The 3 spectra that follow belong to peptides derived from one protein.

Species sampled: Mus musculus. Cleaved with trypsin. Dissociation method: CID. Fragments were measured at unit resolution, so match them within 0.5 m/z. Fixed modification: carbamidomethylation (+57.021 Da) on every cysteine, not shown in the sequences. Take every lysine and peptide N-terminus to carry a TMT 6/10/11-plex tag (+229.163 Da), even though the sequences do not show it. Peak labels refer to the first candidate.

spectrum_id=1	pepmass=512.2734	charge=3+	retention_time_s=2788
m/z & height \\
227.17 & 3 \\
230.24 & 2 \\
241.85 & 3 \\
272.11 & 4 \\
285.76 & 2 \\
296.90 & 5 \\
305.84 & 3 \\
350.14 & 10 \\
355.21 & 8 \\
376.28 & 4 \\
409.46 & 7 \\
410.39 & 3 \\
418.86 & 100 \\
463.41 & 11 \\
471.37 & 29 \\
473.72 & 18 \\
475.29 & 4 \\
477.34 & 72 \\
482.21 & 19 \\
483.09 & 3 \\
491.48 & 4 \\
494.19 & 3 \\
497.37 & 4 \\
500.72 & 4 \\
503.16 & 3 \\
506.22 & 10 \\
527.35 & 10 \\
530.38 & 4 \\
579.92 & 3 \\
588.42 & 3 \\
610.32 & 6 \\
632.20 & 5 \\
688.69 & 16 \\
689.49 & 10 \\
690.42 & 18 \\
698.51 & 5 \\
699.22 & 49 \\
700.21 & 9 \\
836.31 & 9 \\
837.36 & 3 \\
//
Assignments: 272.11 (y2 +PR), 482.21 (y4 +PI), 610.32 (y5 +Q), 305.84 (y5^2), 836.31 (y7 +PE), 418.86 (y7^2), 699.22 (b4), 350.14 (b4^2), 463.41 (b6^2 +PE), 527.35 (b7^2 +Q), 506.22 (p-H2O^3), 700.21 (b4 iso1), 837.36 (y7 iso1)
Sequences that fit:
- NEPEPEQPIPR - 0.99

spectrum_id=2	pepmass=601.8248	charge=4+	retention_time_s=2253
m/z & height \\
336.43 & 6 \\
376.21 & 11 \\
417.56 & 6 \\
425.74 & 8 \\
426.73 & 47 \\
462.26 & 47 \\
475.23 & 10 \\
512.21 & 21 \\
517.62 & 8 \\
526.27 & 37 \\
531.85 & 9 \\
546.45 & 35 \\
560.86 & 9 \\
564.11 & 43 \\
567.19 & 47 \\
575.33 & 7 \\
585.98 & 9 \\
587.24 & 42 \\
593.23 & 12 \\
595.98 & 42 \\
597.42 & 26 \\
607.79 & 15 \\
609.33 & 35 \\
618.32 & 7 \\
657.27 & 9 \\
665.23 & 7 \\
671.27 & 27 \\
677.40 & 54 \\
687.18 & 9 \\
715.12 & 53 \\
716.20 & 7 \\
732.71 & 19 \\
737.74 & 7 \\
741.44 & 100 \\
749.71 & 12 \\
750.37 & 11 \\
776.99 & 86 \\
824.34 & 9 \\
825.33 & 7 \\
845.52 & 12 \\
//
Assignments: 376.21 (y1 +K), 618.32 (y3 +LE), 546.45 (y7^2), 595.98 (y8^2 +V), 677.40 (y9^2 +Y), 741.44 (y10^2 +Q), 776.99 (y11^2 +A), 845.52 (y12^2 +H), 564.11 (y12^3), 587.24 (b5), 715.12 (b6 +Q), 426.73 (b7^2 +H), 462.26 (b8^2 +A), 526.27 (b9^2 +Q), 607.79 (b10^2 +Y), 657.27 (b11^2 +V), 824.34 (a7), 597.42 (p-H2O^4), 716.20 (b6 iso1)
Sequences that fit:
- DGGGAQHAQYVGPYRLEK - 0.99

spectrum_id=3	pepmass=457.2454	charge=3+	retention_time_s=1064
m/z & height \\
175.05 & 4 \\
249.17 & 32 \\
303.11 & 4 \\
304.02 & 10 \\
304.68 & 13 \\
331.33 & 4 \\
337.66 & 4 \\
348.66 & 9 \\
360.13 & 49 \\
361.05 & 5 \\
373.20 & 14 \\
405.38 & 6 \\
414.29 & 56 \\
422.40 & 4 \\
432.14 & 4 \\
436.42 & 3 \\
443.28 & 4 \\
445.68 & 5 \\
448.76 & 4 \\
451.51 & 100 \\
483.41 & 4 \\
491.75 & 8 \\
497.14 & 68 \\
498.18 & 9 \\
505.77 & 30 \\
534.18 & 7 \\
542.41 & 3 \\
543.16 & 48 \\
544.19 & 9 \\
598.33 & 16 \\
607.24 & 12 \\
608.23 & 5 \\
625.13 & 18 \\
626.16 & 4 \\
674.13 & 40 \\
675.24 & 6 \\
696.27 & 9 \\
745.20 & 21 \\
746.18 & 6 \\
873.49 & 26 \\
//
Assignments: 175.05 (y1 +R), 303.11 (y2 +Q), 360.13 (y3 +G), 497.14 (y4 +H), 249.17 (y4^2), 625.13 (y5 +Q), 696.27 (y6 +A), 348.66 (y6^2), 543.16 (b3 +AIE), 674.13 (b4 +M), 745.20 (b5 +A), 373.20 (b5^2), 873.49 (b6 +Q), 505.77 (b7^2 +H), 534.18 (b8^2 +G), 598.33 (b9^2 +Q), 414.29 (y7^2 or b2), 451.51 (p-H2O^3), 361.05 (y3 iso1), 498.18 (y4 iso1), 544.19 (b3 iso1), 626.16 (y5 iso1), 675.24 (b4 iso1), 746.18 (b5 iso1)
Sequences that fit:
- AIEMAQHGQR - 0.99

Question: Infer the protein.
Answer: Serine/threonine-protein kinase BRSK2 (Brsk2, Q69Z98).

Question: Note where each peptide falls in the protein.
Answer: DGGGAQHAQYVGPYRLEK (7-24), NEPEPEQPIPR (276-286), AIEMAQHGQR (401-410).

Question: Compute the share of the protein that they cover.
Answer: They account for 39 of the protein's 735 residues (5%).